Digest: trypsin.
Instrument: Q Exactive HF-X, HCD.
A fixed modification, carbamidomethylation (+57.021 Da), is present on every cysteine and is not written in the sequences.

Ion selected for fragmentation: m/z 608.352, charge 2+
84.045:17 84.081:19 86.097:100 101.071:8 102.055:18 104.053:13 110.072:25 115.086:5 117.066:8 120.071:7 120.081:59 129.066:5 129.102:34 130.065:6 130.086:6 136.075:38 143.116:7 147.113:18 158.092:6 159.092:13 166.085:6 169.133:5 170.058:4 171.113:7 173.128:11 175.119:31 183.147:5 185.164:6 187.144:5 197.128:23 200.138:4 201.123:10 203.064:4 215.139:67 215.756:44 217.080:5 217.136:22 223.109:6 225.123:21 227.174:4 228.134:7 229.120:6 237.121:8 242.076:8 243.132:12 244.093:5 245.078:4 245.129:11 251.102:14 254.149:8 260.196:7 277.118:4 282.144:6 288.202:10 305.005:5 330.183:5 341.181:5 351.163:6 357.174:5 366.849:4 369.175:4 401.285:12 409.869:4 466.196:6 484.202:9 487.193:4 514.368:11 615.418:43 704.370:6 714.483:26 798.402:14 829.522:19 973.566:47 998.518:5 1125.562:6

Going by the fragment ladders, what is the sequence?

For the precursor at m/z 608.352 in charge state 2+, the neutral mass is 1214.689 Da.

y ladder (C-terminus first), start = water + proton (19.018):
y1 175.119: +156.101 = R
y2 288.202: +113.083 = L/I
y3 401.285: +113.083 = L/I
y4 514.368: +113.083 = L/I
y5 615.418: +101.050 = T
y6 714.483: +99.065 = V
y7 829.522: +115.039 = D
y9 973.566: +144.044 = tentatively G + S, order unknown
From the end of the y ladder to the whole peptide (MH+): 242.13 = tentatively E + L/I, or K + N, order unknown

What the steps support is [gap 242.13][gap 144.044]DVTLLLR; they leave the rest open. Any L could be I.

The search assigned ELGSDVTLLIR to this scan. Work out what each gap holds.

The gap of 242.13 is EL, calculated 242.127.
The gap of 144.044 is GS, calculated 144.053.
The peptide's calculated mass is 1214.687 Da.

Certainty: 99%
Peak annotations: 84.045 -> immonium E-H2O | 86.097 -> immonium L/I | 102.055 -> a1 | 143.116 -> int LG-CO | 158.092 -> y1-NH3 | 171.113 -> int LG | 173.128 -> int VT-CO | 175.119 -> y1 | 201.123 -> int VT | 203.064 -> int SD | 215.139 -> a2 | 225.123 -> b2-H2O | 227.174 -> int LL | 243.132 -> b2 | 282.144 -> b3-H2O | 288.202 -> y2 | 369.175 -> b4-H2O | 401.285 -> y3 | 484.202 -> b5-H2O | 514.368 -> y4 | 615.418 -> y5 | 714.483 -> y6 | 829.522 -> y7 | 973.566 -> y9